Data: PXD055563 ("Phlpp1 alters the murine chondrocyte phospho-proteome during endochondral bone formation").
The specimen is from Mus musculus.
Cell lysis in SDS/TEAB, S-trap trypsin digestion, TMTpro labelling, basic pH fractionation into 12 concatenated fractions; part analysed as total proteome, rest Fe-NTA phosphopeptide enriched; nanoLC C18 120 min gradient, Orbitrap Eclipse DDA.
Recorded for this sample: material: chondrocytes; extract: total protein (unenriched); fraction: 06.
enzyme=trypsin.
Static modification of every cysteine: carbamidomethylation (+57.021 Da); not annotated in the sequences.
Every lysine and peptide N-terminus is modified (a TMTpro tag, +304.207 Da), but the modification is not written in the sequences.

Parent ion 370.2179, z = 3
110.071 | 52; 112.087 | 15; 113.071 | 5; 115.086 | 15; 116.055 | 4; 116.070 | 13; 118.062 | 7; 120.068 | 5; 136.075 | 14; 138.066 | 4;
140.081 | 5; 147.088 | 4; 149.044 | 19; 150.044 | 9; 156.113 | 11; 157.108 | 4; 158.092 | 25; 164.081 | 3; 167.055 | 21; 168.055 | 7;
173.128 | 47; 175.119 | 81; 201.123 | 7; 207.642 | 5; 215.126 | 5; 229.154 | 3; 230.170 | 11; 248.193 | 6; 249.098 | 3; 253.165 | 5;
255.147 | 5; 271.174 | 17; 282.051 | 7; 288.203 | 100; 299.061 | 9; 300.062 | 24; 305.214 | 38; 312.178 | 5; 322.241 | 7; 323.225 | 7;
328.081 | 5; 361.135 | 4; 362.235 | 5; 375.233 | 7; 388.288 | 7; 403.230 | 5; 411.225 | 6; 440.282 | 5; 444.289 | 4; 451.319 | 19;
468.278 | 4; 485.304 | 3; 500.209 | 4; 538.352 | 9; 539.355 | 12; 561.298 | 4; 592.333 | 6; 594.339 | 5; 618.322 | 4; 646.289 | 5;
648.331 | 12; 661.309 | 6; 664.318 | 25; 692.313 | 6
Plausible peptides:
* RSGTDLR, firm, 99%
Modifications: only the fixed ones; Monoisotopic mass: 1107.6321 Da; Error: -0.2 ppm; Bonds covered: 5 of 6; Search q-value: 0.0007; Protein's organism: Mus musculus; Precursor neutral mass: 1107.632 Da
Interpreted peaks: 112.087 = Imm-R-NH3; 157.108 = y1-H2O; 158.092 = y1-NH3; 175.119 = y1; 271.174 = y2-NH3; 288.203 = y2; 305.214 = cleaved tag; 361.135 = int(SGTD); 403.230 = y3; 411.225 = b5++; 561.298 = y5; 648.331 = y6